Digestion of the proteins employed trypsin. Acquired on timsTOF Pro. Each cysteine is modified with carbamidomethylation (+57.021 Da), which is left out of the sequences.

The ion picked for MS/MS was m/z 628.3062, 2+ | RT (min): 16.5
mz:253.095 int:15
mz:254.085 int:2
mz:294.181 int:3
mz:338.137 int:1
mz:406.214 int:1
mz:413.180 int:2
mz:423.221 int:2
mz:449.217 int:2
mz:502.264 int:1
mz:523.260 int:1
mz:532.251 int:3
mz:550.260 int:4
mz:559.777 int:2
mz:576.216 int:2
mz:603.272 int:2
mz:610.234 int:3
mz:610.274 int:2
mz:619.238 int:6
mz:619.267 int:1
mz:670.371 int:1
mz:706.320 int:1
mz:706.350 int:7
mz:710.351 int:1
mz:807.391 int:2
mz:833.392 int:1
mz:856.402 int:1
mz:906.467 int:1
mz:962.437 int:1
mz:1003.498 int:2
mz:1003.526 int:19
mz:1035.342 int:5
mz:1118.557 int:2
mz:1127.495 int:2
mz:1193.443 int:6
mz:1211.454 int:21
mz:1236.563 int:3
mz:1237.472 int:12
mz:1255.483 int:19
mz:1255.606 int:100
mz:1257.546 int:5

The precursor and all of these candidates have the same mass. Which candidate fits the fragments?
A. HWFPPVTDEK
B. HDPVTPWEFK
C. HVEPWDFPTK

Option: B; peptide: HDPVTPWEFK. Per candidate, the matched b and y ions number 2 for A, 14 for B and 2 for C.

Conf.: firm, 99%
Peak labels: 253.10: b2 | 294.18: y2 | 413.18: PWE internal | 423.22: y3 | 449.22: b4 | 502.26: y8^2+ | 532.25: b5-H2O | 550.26: b5 | 559.78: y9^2+ | 706.35: y5 | 710.35: PVTPWE internal | 807.39: y6 | 833.39: b7 | 906.47: y7 | 962.44: b8 | 1003.53: y8 | 1118.56: y9 | 1255.61: precursor